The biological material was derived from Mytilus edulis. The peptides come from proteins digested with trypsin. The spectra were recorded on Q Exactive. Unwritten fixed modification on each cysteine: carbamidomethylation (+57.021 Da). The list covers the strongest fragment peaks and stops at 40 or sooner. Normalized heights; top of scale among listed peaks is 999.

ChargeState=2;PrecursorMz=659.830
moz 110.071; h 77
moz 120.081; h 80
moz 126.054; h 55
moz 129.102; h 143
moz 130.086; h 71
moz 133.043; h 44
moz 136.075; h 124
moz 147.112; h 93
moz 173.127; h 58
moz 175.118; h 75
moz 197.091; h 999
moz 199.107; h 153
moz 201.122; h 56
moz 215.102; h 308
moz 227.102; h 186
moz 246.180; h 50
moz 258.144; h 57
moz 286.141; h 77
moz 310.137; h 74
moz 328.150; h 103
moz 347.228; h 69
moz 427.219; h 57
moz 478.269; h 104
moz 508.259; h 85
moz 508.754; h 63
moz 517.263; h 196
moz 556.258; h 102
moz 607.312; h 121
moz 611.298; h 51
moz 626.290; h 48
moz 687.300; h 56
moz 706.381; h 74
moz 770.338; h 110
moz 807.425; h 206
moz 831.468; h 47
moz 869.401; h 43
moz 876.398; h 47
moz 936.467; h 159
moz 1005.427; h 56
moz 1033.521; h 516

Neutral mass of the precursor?
Taking the proton mass 1.00728 off the m/z and then multiplying by 2 gives 1317.645 Da.

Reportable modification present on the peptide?
Yes. Modification list: acetylation on the N-terminus.

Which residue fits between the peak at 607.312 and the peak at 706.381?
Spacing 99.069 -> valine (V), residue mass 99.068.

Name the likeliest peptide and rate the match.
{"[Acetyl]-TAAPETVEMTVK": "99%"}

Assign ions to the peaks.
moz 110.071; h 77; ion n/a
moz 120.081; h 80; ion n/a
moz 126.054; h 55; ion n/a
moz 129.102; h 143; ion y1-H2O
moz 130.086; h 71; ion y1-NH3
moz 133.043; h 44; ion n/a
moz 136.075; h 124; ion n/a
moz 147.112; h 93; ion y1
moz 173.127; h 58; ion internal-TV-CO
moz 175.118; h 75; ion n/a
moz 197.091; h 999; ion b2-H2O
moz 199.107; h 153; ion internal-PE-CO
moz 201.122; h 56; ion internal-TV
moz 215.102; h 308; ion b2
moz 227.102; h 186; ion internal-PE
moz 246.180; h 50; ion y2
moz 258.144; h 57; ion a3
moz 286.141; h 77; ion b3
moz 310.137; h 74; ion internal-PET-H2O
moz 328.150; h 103; ion internal-PET
moz 347.228; h 69; ion y3
moz 427.219; h 57; ion internal-PETV
moz 478.269; h 104; ion y4
moz 508.259; h 85; ion y9-H2O++
moz 508.754; h 63; ion y9-NH3++
moz 517.263; h 196; ion y9++
moz 556.258; h 102; ion internal-PETVE
moz 607.312; h 121; ion y5
moz 611.298; h 51; ion n/a
moz 626.290; h 48; ion n/a
moz 687.300; h 56; ion internal-PETVEM
moz 706.381; h 74; ion y6
moz 770.338; h 110; ion n/a
moz 807.425; h 206; ion y7
moz 831.468; h 47; ion n/a
moz 869.401; h 43; ion n/a
moz 876.398; h 47; ion n/a
moz 936.467; h 159; ion y8
moz 1005.427; h 56; ion n/a
moz 1033.521; h 516; ion y9

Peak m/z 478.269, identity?
The peak at m/z 478.269 comes from y4, that is, the last 4 residues (MTVK), charge 1+.

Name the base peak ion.
At m/z 197.091: b2-H2O, corresponding to the first 2 residues (TA), charge 1+ after loss of water.

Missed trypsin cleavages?
No site was missed.